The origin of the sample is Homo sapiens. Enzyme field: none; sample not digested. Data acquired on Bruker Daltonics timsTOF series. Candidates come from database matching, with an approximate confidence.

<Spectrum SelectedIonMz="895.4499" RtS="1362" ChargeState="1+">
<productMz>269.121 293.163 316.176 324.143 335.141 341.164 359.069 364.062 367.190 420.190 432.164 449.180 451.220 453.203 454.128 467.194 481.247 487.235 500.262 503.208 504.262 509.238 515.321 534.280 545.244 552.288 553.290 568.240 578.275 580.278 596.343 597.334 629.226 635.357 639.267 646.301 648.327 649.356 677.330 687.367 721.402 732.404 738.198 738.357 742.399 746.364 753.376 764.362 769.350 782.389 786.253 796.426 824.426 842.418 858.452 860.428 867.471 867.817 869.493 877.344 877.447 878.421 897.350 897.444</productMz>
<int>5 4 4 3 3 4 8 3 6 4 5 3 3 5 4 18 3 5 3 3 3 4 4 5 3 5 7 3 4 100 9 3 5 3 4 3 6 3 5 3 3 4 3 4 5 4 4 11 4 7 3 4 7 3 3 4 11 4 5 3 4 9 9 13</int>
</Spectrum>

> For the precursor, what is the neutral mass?
Subtract 1.00728 from the m/z and multiply the result by 1: 894.443 Da.

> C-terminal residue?
L/I = leucine or isoleucine.

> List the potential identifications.
AHNSGLPSL
Chance of being right: 0.98

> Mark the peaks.
449.180 [b5-H2O], 467.194 [b5], 552.288 [a6], 580.278 [b6], 677.330 [b7], 687.367 [y7], 764.362 [b8], 824.426 [y8], 877.447 [precursor-H2O], 878.421 [precursor-NH3]

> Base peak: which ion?
That's b6 at m/z 580.278, in other words the first 6 residues (AHNSGL), charge 1+.